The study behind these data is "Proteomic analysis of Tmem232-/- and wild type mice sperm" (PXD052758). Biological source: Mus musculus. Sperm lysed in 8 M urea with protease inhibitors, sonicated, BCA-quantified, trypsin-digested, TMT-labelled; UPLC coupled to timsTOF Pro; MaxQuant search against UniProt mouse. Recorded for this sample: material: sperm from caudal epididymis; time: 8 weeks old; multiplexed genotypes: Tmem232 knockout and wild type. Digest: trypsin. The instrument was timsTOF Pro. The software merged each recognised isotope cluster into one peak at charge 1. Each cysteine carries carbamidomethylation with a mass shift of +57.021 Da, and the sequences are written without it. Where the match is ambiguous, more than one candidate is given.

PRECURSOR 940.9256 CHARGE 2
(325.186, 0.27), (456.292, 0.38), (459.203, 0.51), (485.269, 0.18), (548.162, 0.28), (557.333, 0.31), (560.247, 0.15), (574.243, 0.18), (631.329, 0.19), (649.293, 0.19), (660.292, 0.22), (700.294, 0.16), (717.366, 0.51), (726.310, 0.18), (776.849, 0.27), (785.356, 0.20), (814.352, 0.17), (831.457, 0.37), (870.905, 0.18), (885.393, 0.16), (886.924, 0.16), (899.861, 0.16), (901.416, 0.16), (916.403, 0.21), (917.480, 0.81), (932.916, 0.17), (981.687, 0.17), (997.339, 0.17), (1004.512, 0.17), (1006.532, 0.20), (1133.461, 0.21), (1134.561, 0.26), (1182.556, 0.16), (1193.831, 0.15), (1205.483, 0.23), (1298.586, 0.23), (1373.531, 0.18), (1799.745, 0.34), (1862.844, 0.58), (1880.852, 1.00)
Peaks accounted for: 456.292 (y(4)); 557.333 (y(5) +T); 717.366 (y(6) +C); 917.480 (y(8) +SL); 1004.512 (y(9) +S); 459.203 (b(4)); 548.162 (int(EEEC))
Possible peptides:
- SLEEECESSLCTPALR, good, 90%
PTMs: only the fixed ones
Elemental formula: C75H125N21O31S2
Calculated monoisotopic mass: 1879.8292 Da
Explained intensity: 28%
Cleavages seen: 6 of 15
From protein: Protein phosphatase 1 regulatory subunit 21 (Ppp1r21, Q3TDD9)
Location: 363-378
Precursor neutral mass: 1879.837 Da
Order not shown by the fragments: S1-E4, E5-E7, S9-L10, P13-R16